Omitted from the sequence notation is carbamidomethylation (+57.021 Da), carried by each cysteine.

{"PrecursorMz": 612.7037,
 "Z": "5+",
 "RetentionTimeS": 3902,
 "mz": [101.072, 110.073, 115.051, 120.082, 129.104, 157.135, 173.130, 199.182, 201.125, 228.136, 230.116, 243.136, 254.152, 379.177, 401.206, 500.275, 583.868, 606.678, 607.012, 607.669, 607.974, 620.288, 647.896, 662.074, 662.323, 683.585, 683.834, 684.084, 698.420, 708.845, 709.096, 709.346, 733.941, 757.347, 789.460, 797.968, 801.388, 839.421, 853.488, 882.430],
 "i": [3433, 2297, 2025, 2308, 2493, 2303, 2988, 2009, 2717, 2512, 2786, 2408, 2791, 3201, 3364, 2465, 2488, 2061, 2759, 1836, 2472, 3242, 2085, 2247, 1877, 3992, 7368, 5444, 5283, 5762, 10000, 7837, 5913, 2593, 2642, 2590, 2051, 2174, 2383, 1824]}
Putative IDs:
1. (+43.01)-ALTSELANARDESKKTANDMIHAENMR	tentative, 60%
2. something unlisted	tentative, 40%
Fragment matches: 620.288 -> y5+; 379.177 -> y6++; 757.347 -> y6+; 228.136 -> b2+; 110.073 -> H immonium; 801.388 -> y21+++; 115.051 -> b1+

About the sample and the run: Species of origin: Homo sapiens. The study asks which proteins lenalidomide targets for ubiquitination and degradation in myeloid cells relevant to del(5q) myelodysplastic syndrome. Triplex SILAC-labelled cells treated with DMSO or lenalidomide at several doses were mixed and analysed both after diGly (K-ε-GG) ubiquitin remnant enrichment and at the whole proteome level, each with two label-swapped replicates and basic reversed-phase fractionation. Recorded for this sample: extract: whole proteome; method: triplex SILAC (light/medium/heavy), basic reversed-phase fractionation, Q Exactive; silac mix: light lenalidomide 1 uM, medium lenalidomide 10 uM, heavy DMSO; fraction: 03. The peptides result from digestion with trypsin. The technique used to fragment the peptides was HCD.